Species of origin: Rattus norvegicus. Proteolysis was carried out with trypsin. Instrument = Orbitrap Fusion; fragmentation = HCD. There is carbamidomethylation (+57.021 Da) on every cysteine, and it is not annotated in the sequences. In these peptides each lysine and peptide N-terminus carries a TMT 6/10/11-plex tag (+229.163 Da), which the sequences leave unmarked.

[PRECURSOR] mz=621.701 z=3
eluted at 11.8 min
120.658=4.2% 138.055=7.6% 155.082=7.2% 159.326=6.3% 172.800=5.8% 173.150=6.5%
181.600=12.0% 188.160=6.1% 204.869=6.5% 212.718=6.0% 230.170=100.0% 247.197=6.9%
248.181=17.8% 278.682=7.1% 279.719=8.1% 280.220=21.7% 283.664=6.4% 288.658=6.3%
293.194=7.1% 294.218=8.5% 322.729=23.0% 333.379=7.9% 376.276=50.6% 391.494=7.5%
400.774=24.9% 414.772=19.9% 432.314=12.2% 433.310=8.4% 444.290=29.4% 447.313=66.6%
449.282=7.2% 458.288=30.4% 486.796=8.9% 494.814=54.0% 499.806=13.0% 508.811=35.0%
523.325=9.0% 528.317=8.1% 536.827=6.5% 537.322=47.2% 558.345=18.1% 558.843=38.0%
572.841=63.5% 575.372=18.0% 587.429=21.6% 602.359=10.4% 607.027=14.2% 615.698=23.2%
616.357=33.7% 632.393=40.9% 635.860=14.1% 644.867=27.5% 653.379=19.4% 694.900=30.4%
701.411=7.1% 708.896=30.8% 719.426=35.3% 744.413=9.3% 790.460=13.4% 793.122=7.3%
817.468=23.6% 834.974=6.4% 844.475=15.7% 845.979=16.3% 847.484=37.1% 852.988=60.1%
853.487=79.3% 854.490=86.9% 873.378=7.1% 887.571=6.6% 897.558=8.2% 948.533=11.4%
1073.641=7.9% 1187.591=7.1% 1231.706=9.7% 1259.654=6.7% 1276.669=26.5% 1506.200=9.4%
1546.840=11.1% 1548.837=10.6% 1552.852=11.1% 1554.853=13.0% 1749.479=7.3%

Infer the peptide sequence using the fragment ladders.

Precursor m/z = 621.701, charge = 3+, neutral mass = 1862.081 Da.

In the y series, reading runs from the C-terminus and begins at water plus a proton (19.018):
y1 376.276: +357.258 = K(+229.16)
y2 447.313: +71.037 = A
y3 575.372: +128.059 = Q
y4 632.393: +57.021 = G
y5 719.426: +87.033 = S
y6 790.460: +71.034 = A
y7 847.484: +57.024 = G
y8 948.533: +101.049 = T
y(n) 1276.669: +328.136 = a stretch that the mass alone does not identify
Step from the last y ion to MH+: 586.42 = K(+229.16) with the terminal +229.16

b ladder (N-terminus first), start = proton (1.007):
b1 587.429: +586.422 = K(+229.16) with the terminal +229.16
b(n) 1073.641: +486.212 = a stretch that the mass alone does not identify
b(n) 1231.706: +158.065 = a gap (could be A + S, or G + T, in either order)

These singly charged ions give only part of the sequence: K[328.136 Da]TGASGQAK.

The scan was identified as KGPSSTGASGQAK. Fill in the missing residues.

328.136: GPSS, 328.138 by calculation
Calculated mass 1862.083 Da; observed 1862.081 Da.

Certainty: 99%
Matched peaks: 230.17 tag ion, 447.31 y2, 572.84 b8²⁺, 376.28 y1, 537.32 b7²⁺, 632.39 y4, 847.48 y7, 719.43 y5, 508.81 b6²⁺, 616.36 b9²⁺, 708.90 b11²⁺, 458.29 b5²⁺, 644.87 b10²⁺, 1276.67 y12, 615.70 precursor-H2O³⁺, 322.73 b2²⁺, 587.43 b1, 414.77 b4²⁺, 558.35 y3-NH3, 575.37 y3, 635.86 b10-H2O²⁺, 790.46 y6, 499.81 b6-H2O²⁺, 948.53 y8, 1231.71 b9, 744.41 b12²⁺, 294.22 b1²⁺, 897.56 b5-H2O, 528.32 b7-H2O²⁺, 1073.64 b7, 449.28 b5-H2O²⁺, 155.08 int. GP, 701.41 y5-H2O, 1259.65 y12-NH3